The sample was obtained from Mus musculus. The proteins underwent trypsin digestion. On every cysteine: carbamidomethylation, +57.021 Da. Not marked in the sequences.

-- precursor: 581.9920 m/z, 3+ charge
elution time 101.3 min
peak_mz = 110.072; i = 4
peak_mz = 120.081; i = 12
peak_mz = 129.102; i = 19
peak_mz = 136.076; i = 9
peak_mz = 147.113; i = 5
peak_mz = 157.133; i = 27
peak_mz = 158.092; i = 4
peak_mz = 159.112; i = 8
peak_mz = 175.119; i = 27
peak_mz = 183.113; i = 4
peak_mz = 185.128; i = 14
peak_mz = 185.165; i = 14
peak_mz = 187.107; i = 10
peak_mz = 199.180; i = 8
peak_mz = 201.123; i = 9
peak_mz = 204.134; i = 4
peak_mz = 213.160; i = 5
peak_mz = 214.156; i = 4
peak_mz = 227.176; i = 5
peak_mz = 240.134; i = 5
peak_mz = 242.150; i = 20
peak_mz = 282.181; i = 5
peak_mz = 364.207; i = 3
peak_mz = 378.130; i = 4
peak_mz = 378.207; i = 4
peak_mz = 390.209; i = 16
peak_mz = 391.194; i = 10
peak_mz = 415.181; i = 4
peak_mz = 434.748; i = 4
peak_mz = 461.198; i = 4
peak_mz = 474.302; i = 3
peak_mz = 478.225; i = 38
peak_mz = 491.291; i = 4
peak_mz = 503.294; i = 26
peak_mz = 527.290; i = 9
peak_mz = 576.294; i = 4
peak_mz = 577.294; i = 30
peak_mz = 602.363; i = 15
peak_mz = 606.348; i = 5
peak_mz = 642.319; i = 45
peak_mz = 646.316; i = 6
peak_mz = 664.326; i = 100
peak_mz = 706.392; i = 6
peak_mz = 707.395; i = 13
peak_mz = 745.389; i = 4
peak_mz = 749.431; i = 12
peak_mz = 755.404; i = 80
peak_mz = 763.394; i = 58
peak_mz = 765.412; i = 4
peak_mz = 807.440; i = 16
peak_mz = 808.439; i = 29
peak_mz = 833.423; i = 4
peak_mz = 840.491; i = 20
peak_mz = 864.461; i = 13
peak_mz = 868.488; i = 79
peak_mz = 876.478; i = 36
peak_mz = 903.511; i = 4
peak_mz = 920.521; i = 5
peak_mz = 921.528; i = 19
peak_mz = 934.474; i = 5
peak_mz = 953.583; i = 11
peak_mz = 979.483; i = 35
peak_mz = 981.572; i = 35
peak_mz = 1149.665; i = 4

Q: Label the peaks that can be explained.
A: 175.12 = y1 +R, 391.19 = y3 +SE, 478.23 = y4 +S, 577.29 = y5 +V, 664.33 = y6 +S, 763.39 = y7 +V, 876.48 = y8 +L, 527.29 = b5, 642.32 = b6 +D, 755.40 = b7 +L, 378.21 = b7^2, 868.49 = b8 +I, 434.75 = b8^2, 981.57 = b9 +L, 491.29 = b9^2, 158.09 = y1-NH3, 461.20 = y4-NH3, 646.32 = y6-H2O, 745.39 = y7-H2O, 120.08 = b2-NH3^2, 1149.67 = b11-H2O, 840.49 = a8, 953.58 = a9, 159.11 = internal VS-CO, 185.17 = internal LV-CO, 187.11 = internal VS, 199.18 = internal LI-CO, 213.16 = internal LV, 227.18 = internal LI

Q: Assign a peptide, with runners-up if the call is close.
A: {"VRVGDDLILVSVSSER": "high"}
Probably co-isolated: ALDDFVLGSAR (2+, m/z 582.31): 185.13 = b2, 390.21 = y4, 415.18 = b4, 503.29 = y5, 602.36 = y6, 749.43 = y7, 864.46 = y8, 979.48 = y9